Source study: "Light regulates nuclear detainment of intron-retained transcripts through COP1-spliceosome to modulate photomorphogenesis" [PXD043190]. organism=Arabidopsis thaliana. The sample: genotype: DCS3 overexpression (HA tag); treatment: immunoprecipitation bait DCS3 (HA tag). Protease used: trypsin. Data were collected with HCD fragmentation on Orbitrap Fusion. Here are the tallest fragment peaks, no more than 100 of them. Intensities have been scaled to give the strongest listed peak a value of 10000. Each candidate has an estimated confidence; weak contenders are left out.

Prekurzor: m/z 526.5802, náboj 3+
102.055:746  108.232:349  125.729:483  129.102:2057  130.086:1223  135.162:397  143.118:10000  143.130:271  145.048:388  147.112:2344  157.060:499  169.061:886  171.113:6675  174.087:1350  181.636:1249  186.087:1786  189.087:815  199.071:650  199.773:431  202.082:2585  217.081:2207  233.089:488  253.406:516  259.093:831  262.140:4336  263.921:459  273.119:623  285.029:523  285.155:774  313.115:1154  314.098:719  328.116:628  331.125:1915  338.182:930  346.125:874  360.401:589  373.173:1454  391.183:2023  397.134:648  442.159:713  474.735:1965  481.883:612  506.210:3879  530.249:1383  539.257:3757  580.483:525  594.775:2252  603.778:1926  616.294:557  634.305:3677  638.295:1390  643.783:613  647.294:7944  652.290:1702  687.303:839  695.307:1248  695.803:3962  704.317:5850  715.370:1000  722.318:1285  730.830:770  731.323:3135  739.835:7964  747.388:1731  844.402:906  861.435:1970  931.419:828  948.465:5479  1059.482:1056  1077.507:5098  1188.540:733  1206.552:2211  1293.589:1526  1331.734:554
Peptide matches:
1. VANSEESNLKDEDK (prob. 99%)
Elemental formula: C63H104N18O29; Precursor mass error: -1.8 ppm; Backbone bonds with an ion: 13 of 13; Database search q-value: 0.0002; Order taken from the database: none
Assigned peaks:
147.11: y(1)
262.14: y(2)
391.18: y(3)
506.21: y(4)
634.31: y(5)
747.39: y(6)
861.44: y(7)
948.47: y(8)
474.74: y(8)²⁺
1077.51: y(9)
539.26: y(9)²⁺
1206.55: y(10)
603.78: y(10)²⁺
1293.59: y(11)
647.29: y(11)²⁺
704.32: y(12)²⁺
739.84: y(13)²⁺
171.11: b(2)
285.16: b(3)
129.10: y(1)-H2O
130.09: y(1)-NH3
373.17: y(3)-H2O
616.29: y(5)-H2O
844.40: y(7)-NH3
530.25: y(9)-H2O²⁺
1188.54: y(10)-H2O
594.78: y(10)-H2O²⁺
638.30: y(11)-H2O²⁺
695.31: y(12)-H2O²⁺
695.80: y(12)-NH3²⁺
730.83: y(13)-H2O²⁺
731.32: y(13)-NH3²⁺
143.12: a(2)
174.09: internal-NS-CO
186.09: internal-AN
189.09: internal-SE-CO
199.07: internal-SE-H2O
202.08: internal-NS
217.08: internal-SE
259.09: internal-EE
273.12: internal-ANS
313.12: internal-NSE-H2O
328.12: internal-SEE-H2O
331.13: internal-NSE
346.13: internal-SEE
102.06: Imm-E